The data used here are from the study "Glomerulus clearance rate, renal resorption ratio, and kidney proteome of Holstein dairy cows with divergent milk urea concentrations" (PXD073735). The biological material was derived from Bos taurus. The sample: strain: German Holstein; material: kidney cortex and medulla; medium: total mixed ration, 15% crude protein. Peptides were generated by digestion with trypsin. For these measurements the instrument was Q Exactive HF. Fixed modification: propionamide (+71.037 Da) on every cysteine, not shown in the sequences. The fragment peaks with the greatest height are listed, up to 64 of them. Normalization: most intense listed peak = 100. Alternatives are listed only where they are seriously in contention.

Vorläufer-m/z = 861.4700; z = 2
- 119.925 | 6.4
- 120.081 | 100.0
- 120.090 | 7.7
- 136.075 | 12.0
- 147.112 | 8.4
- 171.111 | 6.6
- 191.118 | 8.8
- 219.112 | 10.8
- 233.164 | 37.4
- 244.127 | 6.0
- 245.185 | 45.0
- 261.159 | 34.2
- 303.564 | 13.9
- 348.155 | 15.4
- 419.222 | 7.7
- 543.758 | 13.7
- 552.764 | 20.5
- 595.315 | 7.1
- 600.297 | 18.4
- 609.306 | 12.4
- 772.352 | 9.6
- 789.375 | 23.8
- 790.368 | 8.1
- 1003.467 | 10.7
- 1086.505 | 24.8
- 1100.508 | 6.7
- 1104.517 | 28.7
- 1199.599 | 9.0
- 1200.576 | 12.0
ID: FAEVENVVDTILFLL
Estimated confidence: 0.90
Formula: C82H128N16O24
Theoretical neutral mass: 1720.9287 Da
Explained intensity: 70%
Bond coverage: 6 of 14
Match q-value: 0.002
From protein: L-xylulose reductase (DCXR, Q1JP75)
Protein positions: 209-223
Organism: Bos taurus
Measured neutral mass: 1720.925 Da
Cleavage: one end was not made by the enzyme
Peak assignments: 245.185 -> y2, 219.112 -> b2, 348.155 -> b3, 789.375 -> b7, 1003.467 -> b9, 1104.517 -> b10, 772.352 -> b7-NH3, 1086.505 -> b10-H2O, 1199.599 -> b11-H2O, 1200.576 -> b11-NH3, 191.118 -> a2, 233.164 -> internal LF-CO, 261.159 -> internal LF, 120.081 -> imm(F)